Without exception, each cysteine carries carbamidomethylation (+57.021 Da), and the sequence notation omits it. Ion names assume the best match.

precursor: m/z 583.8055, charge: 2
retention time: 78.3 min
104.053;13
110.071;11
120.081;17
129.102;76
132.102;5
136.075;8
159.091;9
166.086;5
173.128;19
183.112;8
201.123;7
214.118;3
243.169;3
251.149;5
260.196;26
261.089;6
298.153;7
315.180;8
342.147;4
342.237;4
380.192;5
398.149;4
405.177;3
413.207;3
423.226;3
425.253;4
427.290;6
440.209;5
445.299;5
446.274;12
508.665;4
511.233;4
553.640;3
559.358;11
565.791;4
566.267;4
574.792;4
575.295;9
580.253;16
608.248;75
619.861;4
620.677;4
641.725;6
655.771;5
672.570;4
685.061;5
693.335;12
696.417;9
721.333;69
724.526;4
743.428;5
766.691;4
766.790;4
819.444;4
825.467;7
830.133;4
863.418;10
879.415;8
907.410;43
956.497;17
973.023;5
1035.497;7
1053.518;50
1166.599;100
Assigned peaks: 132.102: y1; 260.196: y2; 446.274: y3; 559.358: y4; 696.417: y5; 825.467: y6; 956.497: y7; 342.147: b3; 608.248: b5; 721.333: b6; 907.410: b7; 1035.497: b8; 243.169: y2-NH3; 183.112: a2; 580.253: a5; 693.335: a6; 879.415: a7; 575.295: parent-NH3++; 1166.599: parent; 251.149: internal-HI; 261.089: internal-ME; 315.180: internal-WK; 380.192: internal-EHI; 398.149: internal-MEH; 511.233: internal-MEHI; 566.267: internal-EHIW; 104.053: M immonium; 110.071: H immonium; 159.091: W immonium
Call: (pyro)-QVMEHIWKL
How sure: confident, 99%
Elemental formula: C55H83N13O13S | Precursor error: +0.9 ppm | Matched intensity: 62% | Bonds covered: 7 of 8 | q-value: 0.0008

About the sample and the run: Experimental condition: organism: Homo sapiens infected with Mycobacterium bovis BCG; strain: THP-1; material: macrophage-like cells (PMA-differentiated); treatment: infection with BCG-GFP; extract: HLA class I-bound peptides (W6/32 immunoprecipitation); fraction: pooled odd HPLC fractions. Prep note: protease digestion skipped. The instrument in this experiment was Orbitrap Fusion Lumos.